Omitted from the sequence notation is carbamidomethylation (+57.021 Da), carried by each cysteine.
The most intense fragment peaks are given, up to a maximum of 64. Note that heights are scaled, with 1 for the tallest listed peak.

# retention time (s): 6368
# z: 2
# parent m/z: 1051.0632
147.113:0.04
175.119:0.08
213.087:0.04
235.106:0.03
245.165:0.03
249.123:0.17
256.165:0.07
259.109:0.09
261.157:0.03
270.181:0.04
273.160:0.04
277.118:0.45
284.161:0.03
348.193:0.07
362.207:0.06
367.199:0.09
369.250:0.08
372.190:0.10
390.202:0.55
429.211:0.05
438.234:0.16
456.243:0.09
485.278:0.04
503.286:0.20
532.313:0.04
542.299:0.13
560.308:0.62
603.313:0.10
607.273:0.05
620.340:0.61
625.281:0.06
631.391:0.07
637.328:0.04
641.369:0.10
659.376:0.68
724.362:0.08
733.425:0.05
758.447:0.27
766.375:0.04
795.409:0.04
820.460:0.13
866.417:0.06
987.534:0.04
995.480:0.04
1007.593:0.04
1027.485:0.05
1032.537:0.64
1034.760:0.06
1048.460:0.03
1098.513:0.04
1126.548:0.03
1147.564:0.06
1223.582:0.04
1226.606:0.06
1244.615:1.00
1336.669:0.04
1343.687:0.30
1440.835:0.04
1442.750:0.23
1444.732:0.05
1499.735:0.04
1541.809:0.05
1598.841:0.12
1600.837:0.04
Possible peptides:
1) [Acetyl]-SFLIGVVVPDPDSLPSFAAK: strong
Modifications: acetylation on the N-terminus
Formula: C99H153N21O29
Explained intensity: 82%
Backbone bonds with an ion: 13 of 19
Organism: Mus musculus
Observed mass: 2100.112 Da
Identified fragments:
- 147.113: y1
- 213.087: PD internal
- 235.106: SF internal
- 249.123: a2
- 256.165: GVV internal
- 259.109: b2-H2O
- 270.181: IGV internal
- 277.118: b2
- 362.207: a3
- 369.250: IGVV internal
- 372.190: b3-H2O
- 390.202: b3
- 485.278: b4-H2O
- 503.286: b4
- 532.313: a5
- 542.299: b5-H2O
- 560.308: b5
- 603.313: y6-NH3
- 620.340: y6
- 625.281: PDPDSL internal
- 641.369: b6-H2O
- 659.376: b6
- 733.425: y7
- 758.447: b7
- 820.460: y8
- 1032.537: y10
- 1147.564: y11
- 1226.606: y12-H2O
- 1244.615: y12
- 1343.687: y13
- 1442.750: y14
- 1541.809: y15
- 1598.841: y16

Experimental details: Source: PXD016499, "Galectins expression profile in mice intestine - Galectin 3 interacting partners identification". Taxonomy: Mus musculus. Recorded for this sample: strain: C57BL/6; material: jejunum enterocytes. Protease used: trypsin. The fragments were produced by HCD.